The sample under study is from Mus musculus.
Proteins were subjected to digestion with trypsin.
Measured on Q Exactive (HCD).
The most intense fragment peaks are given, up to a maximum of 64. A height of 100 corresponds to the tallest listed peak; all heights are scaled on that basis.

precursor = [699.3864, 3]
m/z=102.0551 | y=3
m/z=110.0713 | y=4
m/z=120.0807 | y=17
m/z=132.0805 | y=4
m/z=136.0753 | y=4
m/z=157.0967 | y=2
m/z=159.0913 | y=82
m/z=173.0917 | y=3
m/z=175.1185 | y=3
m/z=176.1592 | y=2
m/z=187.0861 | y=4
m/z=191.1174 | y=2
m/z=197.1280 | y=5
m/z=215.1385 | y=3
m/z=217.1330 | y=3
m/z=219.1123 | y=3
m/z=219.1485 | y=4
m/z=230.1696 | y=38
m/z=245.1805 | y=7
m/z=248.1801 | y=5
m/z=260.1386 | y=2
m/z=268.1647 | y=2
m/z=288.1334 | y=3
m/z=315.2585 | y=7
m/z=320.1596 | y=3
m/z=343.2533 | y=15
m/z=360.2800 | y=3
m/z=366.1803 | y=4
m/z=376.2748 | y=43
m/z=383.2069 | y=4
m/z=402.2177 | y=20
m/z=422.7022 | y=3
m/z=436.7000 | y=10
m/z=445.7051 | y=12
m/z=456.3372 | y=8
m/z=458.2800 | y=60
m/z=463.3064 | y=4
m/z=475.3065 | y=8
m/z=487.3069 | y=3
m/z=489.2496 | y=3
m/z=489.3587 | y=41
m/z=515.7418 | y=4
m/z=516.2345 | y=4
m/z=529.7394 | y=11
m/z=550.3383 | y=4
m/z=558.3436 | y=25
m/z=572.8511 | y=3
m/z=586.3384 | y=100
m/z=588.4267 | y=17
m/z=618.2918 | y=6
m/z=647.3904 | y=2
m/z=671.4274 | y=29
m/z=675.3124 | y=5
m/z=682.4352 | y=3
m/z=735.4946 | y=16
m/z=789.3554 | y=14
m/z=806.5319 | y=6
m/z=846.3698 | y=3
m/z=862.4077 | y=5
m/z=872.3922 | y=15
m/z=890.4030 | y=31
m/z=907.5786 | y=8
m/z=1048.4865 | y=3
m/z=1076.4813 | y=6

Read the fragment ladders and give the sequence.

With a charge of 3+, the precursor at m/z 699.3864 amounts to 2095.137 Da as a neutral molecule.

y ladder (C-terminus first), start = water + proton (19.018):
y1 376.2748: +357.2570 = K(+229.16)
y2 489.3587: +113.0839 = L/I
y3 588.4267: +99.0680 = V
y4 735.4946: +147.0679 = F
y5 806.5319: +71.0373 = A
y6 907.5786: +101.0467 = T
Between the last y ion and the whole peptide (MH+): 1188.57 = an unread stretch

b series, read from the N-terminus, beginning at a proton (1.007):
b2 402.2177: +401.2104 = tentatively D + G, after taking off the terminal +229.16, order unknown
b3 489.2496: +87.0319 = S
b4 618.2918: +129.0422 = E
b5 675.3124: +57.0206 = G
b6 789.3554: +114.0430 = N
b7 890.4030: +101.0476 = T
b8 1076.4813: +186.0783 = W

Joining the ladders at b 1076.4813 and y 907.5786: 113.09 = L/I

These singly charged ions give only part of the sequence: [gap 401.2104]SEGNTWLTAFVLK[TMT6plex]. Any L could be I.

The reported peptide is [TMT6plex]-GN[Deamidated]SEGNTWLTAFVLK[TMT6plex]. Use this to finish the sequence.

- [TMT6plex]-GN[Deamidated]: calculated 401.211, observed 401.2104
The peptide's calculated mass is 2095.136 Da.

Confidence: 98%
Fragment annotation:
imm E 102.0551
imm F 120.0807
imm W 159.0913
int(TA) 173.0917
int(AF-CO) 191.1174
int(LT-H2O) 197.1280
int(LT) 215.1385
int(AF) 219.1123
whole tag 230.1696
y2 2+ 245.1805
int(TW-CO) 260.1386
int(TW) 288.1334
int(TAF) 320.1596
y1 376.2748
b2 402.2177
b3 489.2496
y2 489.3587
y3 588.4267
b4 618.2918
b5 675.3124
y4 735.4946
b6 789.3554
y5 806.5319
a7 862.4077
b7-H2O 872.3922
b7 890.4030
y6 907.5786
a8 1048.4865
b8 1076.4813